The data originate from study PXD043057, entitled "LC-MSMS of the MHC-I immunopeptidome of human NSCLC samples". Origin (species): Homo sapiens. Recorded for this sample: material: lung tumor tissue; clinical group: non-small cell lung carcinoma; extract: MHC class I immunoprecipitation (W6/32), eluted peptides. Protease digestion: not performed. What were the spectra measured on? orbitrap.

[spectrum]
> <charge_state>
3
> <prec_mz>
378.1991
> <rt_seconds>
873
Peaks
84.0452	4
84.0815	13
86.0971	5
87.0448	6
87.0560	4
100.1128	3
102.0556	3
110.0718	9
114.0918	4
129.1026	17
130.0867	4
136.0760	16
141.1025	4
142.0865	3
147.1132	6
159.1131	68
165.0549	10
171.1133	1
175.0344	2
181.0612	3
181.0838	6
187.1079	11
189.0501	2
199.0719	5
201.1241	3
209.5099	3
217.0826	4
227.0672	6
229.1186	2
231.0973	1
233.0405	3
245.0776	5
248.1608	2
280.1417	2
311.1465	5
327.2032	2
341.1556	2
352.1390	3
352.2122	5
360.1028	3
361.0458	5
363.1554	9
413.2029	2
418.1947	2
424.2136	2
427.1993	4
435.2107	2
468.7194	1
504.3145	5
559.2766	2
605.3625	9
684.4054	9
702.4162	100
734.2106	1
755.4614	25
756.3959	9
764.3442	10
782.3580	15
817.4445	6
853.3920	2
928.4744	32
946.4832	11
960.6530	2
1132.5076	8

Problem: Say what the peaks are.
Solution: immonium E-H2O (84.05) | immonium K-NH3 (84.08) | immonium E (102.06) | y1-H2O+ (129.10) | y1-NH3+ (130.09) | y1+ (147.11) | a2+ (159.11) | b2+ (187.11) | int(VE-CO) (201.12) | int(ED-CO) (217.08) | int(ED-H2O) (227.07) | int(VE) (229.12) | int(ED) (245.08) | y2+ (248.16) | int(PTK) (327.20) | y4+ (504.31) | y5+ (605.36) | y6-H2O+ (684.41) | y6+ (702.42) | y7+ (817.44) | y8-H2O+ (928.47) | y8+ (946.48)

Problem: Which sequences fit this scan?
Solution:
  SVEDPTKQTK (confidence 0.99)

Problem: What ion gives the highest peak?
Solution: At m/z 702.4162: y6+, corresponding to the last 6 residues (PTKQTK), charge 1+.

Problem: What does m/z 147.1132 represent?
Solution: The identity of the m/z 147.1132 peak is y1+: the last residue (K), charge 1+.

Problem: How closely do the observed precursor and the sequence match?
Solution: The mass error is -1.5 ppm, as the calculated m/z is 378.1997.